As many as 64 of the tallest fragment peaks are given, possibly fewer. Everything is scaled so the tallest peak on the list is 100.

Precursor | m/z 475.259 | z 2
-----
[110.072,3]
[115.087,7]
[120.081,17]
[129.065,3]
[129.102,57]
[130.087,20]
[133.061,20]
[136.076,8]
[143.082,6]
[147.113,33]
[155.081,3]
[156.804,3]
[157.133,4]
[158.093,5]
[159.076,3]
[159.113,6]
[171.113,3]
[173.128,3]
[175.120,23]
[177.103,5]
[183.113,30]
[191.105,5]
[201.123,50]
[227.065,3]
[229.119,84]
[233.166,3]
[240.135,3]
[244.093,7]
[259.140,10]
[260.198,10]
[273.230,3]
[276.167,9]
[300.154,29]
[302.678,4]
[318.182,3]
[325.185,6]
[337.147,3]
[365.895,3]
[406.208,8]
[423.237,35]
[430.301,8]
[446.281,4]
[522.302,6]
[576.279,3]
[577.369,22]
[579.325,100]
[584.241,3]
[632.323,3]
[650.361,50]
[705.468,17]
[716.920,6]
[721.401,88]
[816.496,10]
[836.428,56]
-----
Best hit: LDAAGVFTR (99%)
Mods: none
Formula: C42H68N12O13
Theoretical neutral mass: 948.5029 Da
Explained intensity: 64%
Backbone bonds with an ion: 8 of 8
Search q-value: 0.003
Protein's organism: Brachypodium distachyon
Annotated peaks: int(AA-CO) at 115.087 | imm F at 120.081 | int(AG) at 129.065 | int(AA) at 143.082 | y1-NH3 at 158.093 | y1 at 175.120 | a2 at 201.123 | b2 at 229.119 | y2-NH3 at 259.140 | y2 at 276.167 | b3 at 300.154 | y3-NH3 at 406.208 | y3 at 423.237 | y4 at 522.302 | y5 at 579.325 | y6 at 650.361 | y7 at 721.401 | y8 at 836.428

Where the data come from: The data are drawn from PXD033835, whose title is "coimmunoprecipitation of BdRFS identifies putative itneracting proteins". The material is from Brachypodium distachyon. The study looks for proteins that interact with the Brachypodium distachyon Regulator of Stress and Flowering protein (BdRFS) in healthy leaf tissue. An N-terminally His-SUMO-tagged BdRFS, truncated by its first 45 residues to make it soluble, was used as bait for co-immunoprecipitation, and the eluted proteins were identified by LC-MS/MS. Sample details: material: leaf; health: healthy; extract: co-immunoprecipitation eluate, in-gel trypsin digest. Protein digestion was performed with trypsin. Data acquired on Q Exactive HF. Where isotope peaks gave a fragment's charge, it was converted to its singly charged m/z.